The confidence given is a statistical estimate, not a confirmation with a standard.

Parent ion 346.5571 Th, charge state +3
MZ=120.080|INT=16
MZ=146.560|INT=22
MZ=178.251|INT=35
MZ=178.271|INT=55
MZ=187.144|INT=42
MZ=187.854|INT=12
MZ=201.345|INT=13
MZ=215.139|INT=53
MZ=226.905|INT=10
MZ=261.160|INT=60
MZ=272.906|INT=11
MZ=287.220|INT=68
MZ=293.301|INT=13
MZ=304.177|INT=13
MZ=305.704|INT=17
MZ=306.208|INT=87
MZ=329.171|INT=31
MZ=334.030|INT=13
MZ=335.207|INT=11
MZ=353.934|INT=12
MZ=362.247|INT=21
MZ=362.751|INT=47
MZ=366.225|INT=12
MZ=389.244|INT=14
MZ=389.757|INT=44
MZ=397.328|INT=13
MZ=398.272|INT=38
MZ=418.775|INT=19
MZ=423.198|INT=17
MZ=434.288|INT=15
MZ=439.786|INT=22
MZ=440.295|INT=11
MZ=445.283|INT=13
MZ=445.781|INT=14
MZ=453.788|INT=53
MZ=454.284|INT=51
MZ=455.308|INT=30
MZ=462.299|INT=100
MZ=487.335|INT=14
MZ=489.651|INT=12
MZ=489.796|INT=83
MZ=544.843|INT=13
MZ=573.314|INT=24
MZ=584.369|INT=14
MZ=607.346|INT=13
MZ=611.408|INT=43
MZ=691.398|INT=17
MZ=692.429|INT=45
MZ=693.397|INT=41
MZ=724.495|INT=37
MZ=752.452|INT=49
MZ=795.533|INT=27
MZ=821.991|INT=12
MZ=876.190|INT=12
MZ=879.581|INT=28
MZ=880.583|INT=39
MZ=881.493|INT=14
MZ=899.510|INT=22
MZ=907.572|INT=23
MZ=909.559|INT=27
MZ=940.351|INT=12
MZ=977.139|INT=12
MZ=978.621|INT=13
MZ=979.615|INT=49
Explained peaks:
* 584.369 = z5
* 752.452 = z7 +AP
* 389.757 = b7++
* 453.788 = b8++ +Q
* 287.220 = c2 +LR
* 455.308 = c4 +AP
* 611.408 = c5 +R
* 306.208 = c5++
* 724.495 = c6 +L
* 362.751 = c6++
* 795.533 = c7 +A
* 398.272 = c7++
* 462.299 = c8++ +Q
* 454.284 = y8-NH3++
* 909.559 = z8+H
ID: LRAPRLAQL, 0.99
Monoisotopic mass: 1036.6505 Da; Mass error: -1.0 ppm; Bonds covered: 6 of 8; Source protein: Bcl-2-interacting killer (BIK, Q13323); Protein's organism: Homo sapiens; Stretches of unproven order: L1-R2, A3-P4

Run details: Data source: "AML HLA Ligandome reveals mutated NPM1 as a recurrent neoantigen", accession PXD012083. In terms of species, the sample is from Homo sapiens. Recorded for this sample: clinical group: acute myeloid leukemia; extract: HLA-bound peptides (immunoprecipitation). The spectra come from peptides that were not subjected to protease digestion. Method used for fragmentation: EThcD.